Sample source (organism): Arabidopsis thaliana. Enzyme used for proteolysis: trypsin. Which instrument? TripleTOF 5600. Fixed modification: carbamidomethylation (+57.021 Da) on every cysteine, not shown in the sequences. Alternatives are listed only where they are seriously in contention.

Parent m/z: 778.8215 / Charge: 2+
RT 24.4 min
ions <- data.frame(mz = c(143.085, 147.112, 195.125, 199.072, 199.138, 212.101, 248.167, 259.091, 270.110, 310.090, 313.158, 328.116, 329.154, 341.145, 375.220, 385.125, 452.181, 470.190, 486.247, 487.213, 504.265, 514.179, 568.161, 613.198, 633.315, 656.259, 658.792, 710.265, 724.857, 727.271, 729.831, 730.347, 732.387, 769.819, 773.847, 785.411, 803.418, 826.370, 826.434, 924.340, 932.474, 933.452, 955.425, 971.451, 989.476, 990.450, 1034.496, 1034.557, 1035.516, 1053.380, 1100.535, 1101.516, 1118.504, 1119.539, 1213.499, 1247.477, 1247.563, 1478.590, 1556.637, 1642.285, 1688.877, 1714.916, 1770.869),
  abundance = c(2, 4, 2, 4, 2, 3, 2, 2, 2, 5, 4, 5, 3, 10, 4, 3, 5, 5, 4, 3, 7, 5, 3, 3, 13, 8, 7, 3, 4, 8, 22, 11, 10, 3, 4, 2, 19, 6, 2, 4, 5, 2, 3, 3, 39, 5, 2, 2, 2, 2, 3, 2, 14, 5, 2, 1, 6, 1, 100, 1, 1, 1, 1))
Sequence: AAS(ph)EEGEAVEEEVK
Conf.: 99%
Chemical formula: C60H98N15O31P; Precursor mass error: -0.4 ppm; Bonds covered: 10 of 13; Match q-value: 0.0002; Observed mass: 1555.628 Da
Fragment ions: 147.112 [y1], 212.101 [b3-H3PO4], 259.091 [EE internal], 341.145 [b4-H3PO4], 375.220 [y3], 470.190 [b5-H3PO4], 486.247 [y4-H2O], 504.265 [y4], 568.161 [b5], 633.315 [y5], 656.259 [b7-H3PO4], 658.792 [y12-H3PO4++], 729.831 [precursor-H3PO4++], 732.387 [y6], 769.819 [precursor-H2O++], 785.411 [y7-H2O], 803.418 [y7], 826.370 [b9-H3PO4], 924.340 [b9], 932.474 [y8], 971.451 [y9-H2O], 989.476 [y9], 1053.380 [b10], 1101.516 [y10-NH3], 1118.504 [y10], 1213.499 [b12-H3PO4], 1247.563 [y11], 1556.637 [precursor]